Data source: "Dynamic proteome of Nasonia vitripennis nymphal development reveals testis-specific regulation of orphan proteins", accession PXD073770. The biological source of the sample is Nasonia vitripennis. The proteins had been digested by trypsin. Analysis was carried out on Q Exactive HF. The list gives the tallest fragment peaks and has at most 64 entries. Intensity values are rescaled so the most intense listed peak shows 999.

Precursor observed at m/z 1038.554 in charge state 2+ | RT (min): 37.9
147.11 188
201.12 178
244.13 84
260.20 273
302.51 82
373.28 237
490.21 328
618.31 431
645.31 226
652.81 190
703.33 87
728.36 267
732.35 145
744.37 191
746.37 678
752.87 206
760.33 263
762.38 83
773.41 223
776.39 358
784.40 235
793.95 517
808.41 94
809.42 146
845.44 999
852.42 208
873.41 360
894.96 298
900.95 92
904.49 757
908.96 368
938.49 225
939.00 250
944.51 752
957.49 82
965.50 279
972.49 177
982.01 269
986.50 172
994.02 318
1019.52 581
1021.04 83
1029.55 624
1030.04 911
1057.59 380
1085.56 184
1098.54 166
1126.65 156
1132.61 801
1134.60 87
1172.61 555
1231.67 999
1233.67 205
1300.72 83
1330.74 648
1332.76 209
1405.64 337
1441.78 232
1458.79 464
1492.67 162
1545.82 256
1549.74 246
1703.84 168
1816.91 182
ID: ISSSDKQVVLDKC[Carbamidomethyl]NEIIK
Estimated probability: 99%
Runners-up: -
Mods: carbamidomethylation on C13
Explained intensity: 70%
Backbone bonds with an ion: 13 of 17
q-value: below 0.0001
Fragment ions:
845.44 b8
1231.67 y10
1030.04 prec-NH3 2+
1132.61 y9
904.49 y7
944.51 b9
746.37 b7
1330.74 y11
1029.55 prec-H2O 2+
1019.52 y8
1172.61 b11
793.95 y13 2+
1458.79 y12
618.31 b6
1057.59 b10
908.96 b16 2+
776.39 y6
490.21 b5
965.50 b17 2+
260.20 y2
982.01 y17 2+
728.36 b7-H2O
373.28 y3
1441.78 y12-NH3
938.49 y16 2+
852.42 b15 2+
147.11 y1
1816.91 b16
201.12 b2
1703.84 b15
244.13 int(DK)
1300.72 b12